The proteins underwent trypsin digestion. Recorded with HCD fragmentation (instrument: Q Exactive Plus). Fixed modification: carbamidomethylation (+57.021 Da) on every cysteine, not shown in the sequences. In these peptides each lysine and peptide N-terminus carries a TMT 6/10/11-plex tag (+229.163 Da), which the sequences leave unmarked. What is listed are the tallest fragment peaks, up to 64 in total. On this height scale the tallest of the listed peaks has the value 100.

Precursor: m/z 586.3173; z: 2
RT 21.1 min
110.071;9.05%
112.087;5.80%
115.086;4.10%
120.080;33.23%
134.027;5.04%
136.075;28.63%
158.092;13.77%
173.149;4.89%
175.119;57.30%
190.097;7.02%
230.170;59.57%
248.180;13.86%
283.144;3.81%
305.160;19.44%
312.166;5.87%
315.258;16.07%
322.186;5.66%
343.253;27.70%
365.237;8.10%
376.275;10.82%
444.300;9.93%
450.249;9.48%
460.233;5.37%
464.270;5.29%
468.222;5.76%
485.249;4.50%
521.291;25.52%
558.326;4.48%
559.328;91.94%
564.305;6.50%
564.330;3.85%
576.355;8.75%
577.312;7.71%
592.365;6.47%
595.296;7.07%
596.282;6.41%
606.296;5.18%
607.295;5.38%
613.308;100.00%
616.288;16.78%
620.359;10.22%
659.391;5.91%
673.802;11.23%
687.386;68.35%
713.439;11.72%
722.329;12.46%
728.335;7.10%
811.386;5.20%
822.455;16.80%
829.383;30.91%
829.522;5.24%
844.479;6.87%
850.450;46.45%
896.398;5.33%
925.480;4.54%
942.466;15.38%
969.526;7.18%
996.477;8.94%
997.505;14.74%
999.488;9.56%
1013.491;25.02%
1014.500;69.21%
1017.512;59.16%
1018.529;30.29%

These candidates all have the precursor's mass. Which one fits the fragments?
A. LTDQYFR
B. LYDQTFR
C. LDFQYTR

A

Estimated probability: 0.99
Fragment matches: 112.09 Imm-R-NH3, 120.08 Imm-F, 136.08 Imm-Y, 158.09 y_1-NH3, 175.12 y_1, 230.17 cleaved tag, 305.16 y_2-NH3, 315.26 a_1, 322.19 y_2, 343.25 b_1, 444.30 b_2, 468.22 y_3-NH3, 485.25 y_3, 559.33 b_3, 577.31 prec-H2O++, 595.30 y_4-H2O, 596.28 y_4-NH3, 613.31 y_4, 659.39 a_4, 687.39 b_4, 728.34 y_5, 822.46 a_5, 829.38 y_6, 850.45 b_5